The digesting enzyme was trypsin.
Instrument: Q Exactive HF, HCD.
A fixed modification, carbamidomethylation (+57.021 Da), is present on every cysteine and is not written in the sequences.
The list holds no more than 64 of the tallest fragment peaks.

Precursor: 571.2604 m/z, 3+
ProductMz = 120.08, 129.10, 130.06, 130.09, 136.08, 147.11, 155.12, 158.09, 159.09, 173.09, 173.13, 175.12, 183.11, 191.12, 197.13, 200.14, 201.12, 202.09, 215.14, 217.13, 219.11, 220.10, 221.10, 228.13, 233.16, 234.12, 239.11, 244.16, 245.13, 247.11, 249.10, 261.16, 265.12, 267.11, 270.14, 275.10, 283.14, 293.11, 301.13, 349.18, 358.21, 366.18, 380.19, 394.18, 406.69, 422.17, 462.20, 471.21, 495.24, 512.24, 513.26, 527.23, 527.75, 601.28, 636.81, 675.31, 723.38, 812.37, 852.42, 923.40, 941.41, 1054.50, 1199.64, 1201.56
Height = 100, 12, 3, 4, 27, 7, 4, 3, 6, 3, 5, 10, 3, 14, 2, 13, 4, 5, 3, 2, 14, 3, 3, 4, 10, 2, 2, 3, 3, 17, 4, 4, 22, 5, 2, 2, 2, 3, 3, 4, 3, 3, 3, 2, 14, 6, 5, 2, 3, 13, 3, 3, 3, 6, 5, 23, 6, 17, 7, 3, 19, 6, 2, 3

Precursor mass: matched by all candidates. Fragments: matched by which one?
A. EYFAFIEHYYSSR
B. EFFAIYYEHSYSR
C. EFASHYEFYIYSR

Best fit: A
Matched b and y ions stand at 14 for A, 4 for B and 1 for C.

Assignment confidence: high
Interpreted peaks: imm F (120.08) | imm Y (136.08) | y1-NH3 (158.09) | y1 (175.12) | int(FA-CO) (191.12) | int(FA) (219.11) | int(FI-CO) (233.16) | int(EH-CO) (239.11) | y2-NH3 (245.13) | int(EH-H2O) (249.10) | int(FI) (261.16) | a2 (265.12) | int(EH) (267.11) | b2-H2O (275.10) | b2 (293.11) | int(HY) (301.13) | y3 (349.18) | int(FAF) (366.18) | int(IEH) (380.19) | y6^2 (406.69) | b3-H2O (422.17) | y7-H2O^2 (462.20) | y7^2 (471.21) | y4 (512.24) | y8^2 (527.75) | y9^2 (601.28) | y10^2 (636.81) | y5 (675.31) | y6 (812.37) | y7-H2O (923.40) | y7 (941.41) | y8 (1054.50) | y9 (1201.56)